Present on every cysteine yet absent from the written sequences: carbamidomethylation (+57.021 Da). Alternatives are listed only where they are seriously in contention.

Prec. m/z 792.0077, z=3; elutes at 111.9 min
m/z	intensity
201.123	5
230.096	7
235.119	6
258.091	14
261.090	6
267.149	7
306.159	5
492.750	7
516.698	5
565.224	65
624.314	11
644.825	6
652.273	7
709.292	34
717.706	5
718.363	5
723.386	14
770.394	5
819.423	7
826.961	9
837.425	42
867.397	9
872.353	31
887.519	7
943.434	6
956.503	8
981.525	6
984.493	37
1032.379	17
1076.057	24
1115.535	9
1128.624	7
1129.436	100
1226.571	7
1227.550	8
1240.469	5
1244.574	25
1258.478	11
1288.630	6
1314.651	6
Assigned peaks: 1129.436: y9, 565.224: y9²⁺, 837.425: b7, 984.493: b8, 709.292: y6, 872.353: y7, 1244.574: b10, 1032.379: y8, 258.091: int(PC), 723.386: b6, 624.314: b5, 1258.478: y10, 1115.535: b9, 956.503: a8, 1227.550: b10-NH3, 230.096: int(PC-CO), 492.750: b8²⁺, 1226.571: b10-H2O, 819.423: b7-H2O, 652.273: y5, 235.119: b2, 261.090: int(ME), 516.698: y8²⁺, 1240.469: y10-H2O
Peptide: HPEIFVNFMEPCYGSCTER with an M+1 precursor
Confidence: high
Modified residues: only the fixed ones
Chemical formula: C103H149N27O32S3
Backbone bonds with an ion: 11 of 18
Taxon: Homo sapiens
Stretches of unproven order: H1-P2, E3-F5, S15-R19

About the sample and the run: Species of origin: Homo sapiens. Sample details: run type: fraction series; material: cell lysate tryptic digest; method: 2D SCX-RP UHPLC-MS/MS, long gradients; fraction: SCX 100 mM salt step. Digestion enzyme: trypsin. Which fragmentation method? HCD.